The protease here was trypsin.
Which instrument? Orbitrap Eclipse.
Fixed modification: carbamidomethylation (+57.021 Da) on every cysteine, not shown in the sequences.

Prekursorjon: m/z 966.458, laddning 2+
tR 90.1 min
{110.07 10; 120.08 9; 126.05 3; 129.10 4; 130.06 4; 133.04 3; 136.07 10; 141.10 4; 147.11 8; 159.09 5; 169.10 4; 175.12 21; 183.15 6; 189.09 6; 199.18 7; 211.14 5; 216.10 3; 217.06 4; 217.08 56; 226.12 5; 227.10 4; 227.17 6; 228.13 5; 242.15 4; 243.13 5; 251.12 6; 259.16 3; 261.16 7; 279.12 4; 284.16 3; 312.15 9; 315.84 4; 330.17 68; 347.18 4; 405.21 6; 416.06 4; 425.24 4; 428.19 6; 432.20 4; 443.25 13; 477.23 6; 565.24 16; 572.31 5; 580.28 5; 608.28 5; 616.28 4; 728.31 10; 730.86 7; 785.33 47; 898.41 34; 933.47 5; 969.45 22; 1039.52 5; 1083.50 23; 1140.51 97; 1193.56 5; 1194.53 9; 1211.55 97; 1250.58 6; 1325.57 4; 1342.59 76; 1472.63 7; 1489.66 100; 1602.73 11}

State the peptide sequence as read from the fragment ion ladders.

The neutral mass is 1930.901 Da for the 2+ precursor at m/z 966.458.

y series read C-terminus first; origin at water plus a proton (19.018):
y1 175.12: +156.10 = R
y3 405.21: +230.09 = maybe E + T, or M + V; order not shown
y4 565.24: +160.03 = C(+57.02)
y5 728.31: +163.07 = Y
y6 785.33: +57.02 = G
y7 898.41: +113.08 = L/I
y8 969.45: +71.04 = A
y9 1083.50: +114.05 = N
y10 1140.51: +57.01 = G
y11 1211.55: +71.04 = A
y12 1342.59: +131.04 = M
y13 1489.66: +147.07 = F
y14 1602.73: +113.07 = L/I
How far from the last y ion to MH+? 329.18 = residues left unassigned

b series (read from the N-terminus; start 1.007, a proton):
b2 217.08: +216.07 = maybe D + T, or E + S; order not shown
b3 330.17: +113.09 = L/I
b4 443.25: +113.08 = L/I

Result: <216.07>LLFMAGNALGYC<230.09>R, incomplete where a mass is shown. Mass does not tell L from I, so L stands for either.

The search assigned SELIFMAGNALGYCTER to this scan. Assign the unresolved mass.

216.07: SE, 216.075 by calculation
230.09: TE, 230.090 by calculation
The peptide's calculated mass is 1930.892 Da.

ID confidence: very high
Interpreted peaks: 1489.66 [y13] | 1140.51 [y10] | 1211.55 [y11] | 1342.59 [y12] | 330.17 [b3] | 217.08 [b2] | 785.33 [y6] | 898.41 [y7] | 1083.50 [y9] | 969.45 [y8] | 175.12 [y1] | 565.24 [y4] | 443.25 [b4] | 1602.73 [y14] | 136.07 [immonium Y] | 728.31 [y5] | 312.15 [b3-H2O] | 1194.53 [y11-NH3] | 120.08 [immonium F] | 261.16 [int IF] | 1472.63 [y13-NH3] | 199.18 [int LI-CO] | 189.09 [a2] | 405.21 [y3] | 251.12 [int FM-CO] | 227.17 [int LI] | 243.13 [int EL] | 572.31 [b5-H2O] | 1325.57 [y12-NH3] | 425.24 [b4-H2O] | 279.12 [int FM] | 242.15 [int ALG] | 133.04 [immonium C(cam)]